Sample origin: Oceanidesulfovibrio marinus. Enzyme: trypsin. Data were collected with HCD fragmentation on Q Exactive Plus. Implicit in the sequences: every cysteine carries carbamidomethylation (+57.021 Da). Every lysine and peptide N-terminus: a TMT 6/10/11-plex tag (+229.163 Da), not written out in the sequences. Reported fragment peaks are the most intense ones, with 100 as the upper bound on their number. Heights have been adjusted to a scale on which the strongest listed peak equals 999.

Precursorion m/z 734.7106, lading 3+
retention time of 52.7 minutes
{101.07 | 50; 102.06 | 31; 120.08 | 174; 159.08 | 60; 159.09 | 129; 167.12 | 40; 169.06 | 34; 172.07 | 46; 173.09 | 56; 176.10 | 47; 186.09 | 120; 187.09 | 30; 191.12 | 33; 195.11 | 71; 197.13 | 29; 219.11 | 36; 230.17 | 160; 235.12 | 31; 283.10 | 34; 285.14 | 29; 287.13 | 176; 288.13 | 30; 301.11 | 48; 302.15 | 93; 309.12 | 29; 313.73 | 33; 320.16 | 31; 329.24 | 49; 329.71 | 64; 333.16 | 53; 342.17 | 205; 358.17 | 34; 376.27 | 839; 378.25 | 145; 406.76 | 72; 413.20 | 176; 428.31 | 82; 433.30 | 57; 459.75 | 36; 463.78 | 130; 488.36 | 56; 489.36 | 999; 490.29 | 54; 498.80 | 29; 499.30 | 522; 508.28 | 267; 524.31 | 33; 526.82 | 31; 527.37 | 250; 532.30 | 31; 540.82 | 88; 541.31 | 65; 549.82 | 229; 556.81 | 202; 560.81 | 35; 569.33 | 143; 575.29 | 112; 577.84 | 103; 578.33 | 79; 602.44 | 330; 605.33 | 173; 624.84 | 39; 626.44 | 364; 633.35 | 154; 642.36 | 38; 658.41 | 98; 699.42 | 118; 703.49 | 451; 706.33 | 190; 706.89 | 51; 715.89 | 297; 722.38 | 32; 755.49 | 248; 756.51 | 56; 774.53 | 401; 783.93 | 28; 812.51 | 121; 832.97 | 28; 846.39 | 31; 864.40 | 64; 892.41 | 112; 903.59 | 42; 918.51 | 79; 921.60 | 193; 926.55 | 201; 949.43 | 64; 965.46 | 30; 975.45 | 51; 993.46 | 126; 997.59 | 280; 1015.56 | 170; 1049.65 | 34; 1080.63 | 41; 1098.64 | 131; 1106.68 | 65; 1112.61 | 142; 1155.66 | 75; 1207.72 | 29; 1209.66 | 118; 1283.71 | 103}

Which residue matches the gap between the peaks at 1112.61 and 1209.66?
Delta = 97.05; match: proline (P) (residue mass 97.05).

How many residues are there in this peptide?
Its length is 17 residues.

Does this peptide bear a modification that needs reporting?
No modifications to list.

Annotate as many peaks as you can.
722.38 is y6 | 918.51 is y8 | 459.75 is y8^2+ | 1015.56 is y9 | 508.28 is y9^2+ | 1112.61 is y10 | 556.81 is y10^2+ | 1209.66 is y11 | 605.33 is y11^2+ | 575.29 is b3 | 706.33 is b4 | 892.41 is b5 | 993.46 is b6 | 975.45 is b6-18 | 965.46 is a6 | 102.06 is E immonium | 120.08 is F immonium | 159.09 is W immonium | 230.17 is intact tag

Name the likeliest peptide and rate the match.
SEEMWTPPPPVLEFSAR
Reliability: very high
Further peaks fit a co-eluting peptide: VVVVEGNATGQFATLLK (3+, m/z 735.44): 376.27 is y1 | 428.31 is b2 | 489.36 is y2 | 527.37 is b3 | 602.44 is y3 | 626.44 is b4 | 703.49 is y4 | 755.49 is b5 | 774.53 is y5 | 812.51 is b6 | 921.60 is y6 | 926.55 is b7 | 997.59 is b8 | 1049.65 is y7 | 1098.64 is b9 | 1106.68 is y8 | 1155.66 is b10 | 1207.72 is y9 | 1283.71 is b11